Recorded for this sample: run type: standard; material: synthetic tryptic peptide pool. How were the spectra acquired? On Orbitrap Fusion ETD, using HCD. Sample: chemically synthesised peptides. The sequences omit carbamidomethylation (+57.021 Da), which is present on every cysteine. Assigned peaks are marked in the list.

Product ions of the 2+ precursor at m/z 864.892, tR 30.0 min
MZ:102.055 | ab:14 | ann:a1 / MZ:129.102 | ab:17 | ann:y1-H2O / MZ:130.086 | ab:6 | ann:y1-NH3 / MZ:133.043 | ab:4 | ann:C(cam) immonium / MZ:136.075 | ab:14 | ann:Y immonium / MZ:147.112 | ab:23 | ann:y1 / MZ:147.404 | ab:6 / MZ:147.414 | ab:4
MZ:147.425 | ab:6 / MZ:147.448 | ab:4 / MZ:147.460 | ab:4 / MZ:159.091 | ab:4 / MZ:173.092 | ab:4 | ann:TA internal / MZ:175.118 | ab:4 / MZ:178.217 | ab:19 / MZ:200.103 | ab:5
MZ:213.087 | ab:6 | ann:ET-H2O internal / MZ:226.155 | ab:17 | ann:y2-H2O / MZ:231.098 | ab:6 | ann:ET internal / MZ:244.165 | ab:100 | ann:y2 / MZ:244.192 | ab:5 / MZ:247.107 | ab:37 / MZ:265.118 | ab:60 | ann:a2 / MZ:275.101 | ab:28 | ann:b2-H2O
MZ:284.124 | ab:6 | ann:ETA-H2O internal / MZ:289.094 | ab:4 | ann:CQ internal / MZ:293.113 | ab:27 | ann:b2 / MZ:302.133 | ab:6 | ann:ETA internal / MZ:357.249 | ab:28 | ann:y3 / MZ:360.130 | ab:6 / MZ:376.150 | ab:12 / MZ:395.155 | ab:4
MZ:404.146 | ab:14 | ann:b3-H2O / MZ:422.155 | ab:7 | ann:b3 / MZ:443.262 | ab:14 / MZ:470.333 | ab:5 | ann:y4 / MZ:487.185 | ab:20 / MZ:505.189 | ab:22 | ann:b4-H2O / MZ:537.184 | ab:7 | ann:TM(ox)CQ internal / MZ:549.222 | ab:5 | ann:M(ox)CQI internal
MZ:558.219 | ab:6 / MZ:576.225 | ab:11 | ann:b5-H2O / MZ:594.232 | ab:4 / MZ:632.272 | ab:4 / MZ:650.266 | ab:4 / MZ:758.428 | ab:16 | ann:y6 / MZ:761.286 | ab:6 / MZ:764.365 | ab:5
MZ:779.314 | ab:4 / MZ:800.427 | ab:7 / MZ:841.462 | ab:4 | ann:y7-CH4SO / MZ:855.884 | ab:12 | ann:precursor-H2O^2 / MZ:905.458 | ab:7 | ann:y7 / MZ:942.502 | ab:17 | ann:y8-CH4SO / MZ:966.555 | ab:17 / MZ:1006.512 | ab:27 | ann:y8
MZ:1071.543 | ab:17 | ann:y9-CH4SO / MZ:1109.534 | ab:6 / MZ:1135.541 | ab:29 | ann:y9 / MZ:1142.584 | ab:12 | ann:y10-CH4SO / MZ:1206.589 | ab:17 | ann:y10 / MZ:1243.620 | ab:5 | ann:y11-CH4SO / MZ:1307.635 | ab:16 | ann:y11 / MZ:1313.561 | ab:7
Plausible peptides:
  EYETAETM(ox)CQILPK (0.99)
Formula: C73H117N17O27S2; Calculated mass: 1727.7746 Da; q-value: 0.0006; Precursor neutral mass: 1727.769 Da; Peptide ends: one end was not made by the enzyme; Residues the ladder does not order: E1-Y2, C9-Q10